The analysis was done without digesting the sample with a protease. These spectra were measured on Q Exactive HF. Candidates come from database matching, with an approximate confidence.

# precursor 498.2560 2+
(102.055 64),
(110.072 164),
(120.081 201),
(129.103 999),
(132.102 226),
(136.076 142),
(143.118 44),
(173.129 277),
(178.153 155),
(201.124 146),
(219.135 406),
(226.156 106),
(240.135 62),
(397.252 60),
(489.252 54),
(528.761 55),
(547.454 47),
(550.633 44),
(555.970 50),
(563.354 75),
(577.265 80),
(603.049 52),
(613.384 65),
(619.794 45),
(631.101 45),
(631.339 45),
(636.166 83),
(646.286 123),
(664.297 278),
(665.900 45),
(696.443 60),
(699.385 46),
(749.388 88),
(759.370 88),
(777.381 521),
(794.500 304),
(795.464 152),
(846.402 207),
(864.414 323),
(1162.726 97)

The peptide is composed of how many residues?
Length: 9 residues.

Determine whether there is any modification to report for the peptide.
Nope.

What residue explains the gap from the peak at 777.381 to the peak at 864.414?
Measured gap 87.033 versus residue mass 87.032: a match to serine (S).

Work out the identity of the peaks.
132.10 → y1 +L
219.14 → y2 +S
577.27 → b5
664.30 → b6 +S
777.38 → b7 +L
864.41 → b8 +S
201.12 → y2-H2O
240.14 → b2-H2O
646.29 → b6-H2O
759.37 → b7-H2O
846.40 → b8-H2O
749.39 → a7
489.25 → p-H2O^2+
102.06 → immonium E
120.08 → immonium F

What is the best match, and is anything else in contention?
1. KEFGDSLSL | 99%